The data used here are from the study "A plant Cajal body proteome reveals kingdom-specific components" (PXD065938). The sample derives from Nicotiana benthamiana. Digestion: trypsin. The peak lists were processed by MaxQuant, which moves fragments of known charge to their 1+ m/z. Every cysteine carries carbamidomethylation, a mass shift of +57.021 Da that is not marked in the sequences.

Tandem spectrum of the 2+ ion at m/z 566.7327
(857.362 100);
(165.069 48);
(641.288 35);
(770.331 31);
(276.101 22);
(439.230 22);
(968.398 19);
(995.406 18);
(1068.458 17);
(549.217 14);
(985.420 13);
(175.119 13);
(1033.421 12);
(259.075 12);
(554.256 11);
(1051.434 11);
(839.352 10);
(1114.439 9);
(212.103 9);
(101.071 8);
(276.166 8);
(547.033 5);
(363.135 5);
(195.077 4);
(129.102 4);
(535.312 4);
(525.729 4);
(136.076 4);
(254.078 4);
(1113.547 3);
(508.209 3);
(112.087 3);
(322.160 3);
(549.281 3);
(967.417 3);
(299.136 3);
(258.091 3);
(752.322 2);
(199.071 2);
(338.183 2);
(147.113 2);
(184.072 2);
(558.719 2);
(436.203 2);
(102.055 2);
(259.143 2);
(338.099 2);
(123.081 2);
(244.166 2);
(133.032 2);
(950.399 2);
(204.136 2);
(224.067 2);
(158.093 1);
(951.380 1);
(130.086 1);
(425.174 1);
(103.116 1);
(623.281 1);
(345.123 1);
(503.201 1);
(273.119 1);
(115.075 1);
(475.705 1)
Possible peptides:
* M[Oxidation]QSESDYTR [99%]
Mods: oxidation on M1
Precursor error: +0.5 ppm
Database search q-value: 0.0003
Precursor neutral mass: 1131.451 Da
Residues the ladder does not order: none
Marked peaks:
(857.362 100) [y7];
(165.069 48) [unassigned];
(641.288 35) [y5];
(770.331 31) [y6];
(276.101 22) [b2];
(439.230 22) [y3];
(968.398 19) [y8-NH3];
(995.406 18) [unassigned];
(1068.458 17) [unassigned];
(549.217 14) [unassigned];
(985.420 13) [y8];
(175.119 13) [y1];
(1033.421 12) [unassigned];
(259.075 12) [b2-NH3];
(554.256 11) [y4];
(1051.434 11) [unassigned];
(839.352 10) [y7-H2O];
(1114.439 9) [unassigned];
(212.103 9) [b2-CH4SO];
(101.071 8) [Q immonium];
(276.166 8) [y2];
(547.033 5) [unassigned];
(363.135 5) [b3];
(195.077 4) [unassigned];
(129.102 4) [unassigned];
(535.312 4) [unassigned];
(525.729 4) [unassigned];
(136.076 4) [Y immonium];
(254.078 4) [unassigned];
(1113.547 3) [unassigned];
(508.209 3) [unassigned];
(112.087 3) [R-NH3 immonium];
(322.160 3) [unassigned];
(549.281 3) [unassigned];
(967.417 3) [y8-H2O];
(299.136 3) [b3-CH4SO];
(258.091 3) [b2-H2O];
(752.322 2) [y6-H2O];
(199.071 2) [unassigned];
(338.183 2) [unassigned];
(147.113 2) [unassigned];
(184.072 2) [unassigned];
(558.719 2) [unassigned];
(436.203 2) [unassigned];
(102.055 2) [E immonium];
(259.143 2) [y2-NH3];
(338.099 2) [unassigned];
(123.081 2) [unassigned];
(244.166 2) [unassigned];
(133.032 2) [unassigned];
(950.399 2) [unassigned];
(204.136 2) [unassigned];
(224.067 2) [unassigned];
(158.093 1) [y1-NH3];
(951.380 1) [unassigned];
(130.086 1) [unassigned];
(425.174 1) [unassigned];
(103.116 1) [unassigned];
(623.281 1) [y5-H2O];
(345.123 1) [b3-H2O];
(503.201 1) [unassigned];
(273.119 1) [unassigned];
(115.075 1) [unassigned];
(475.705 1) [unassigned]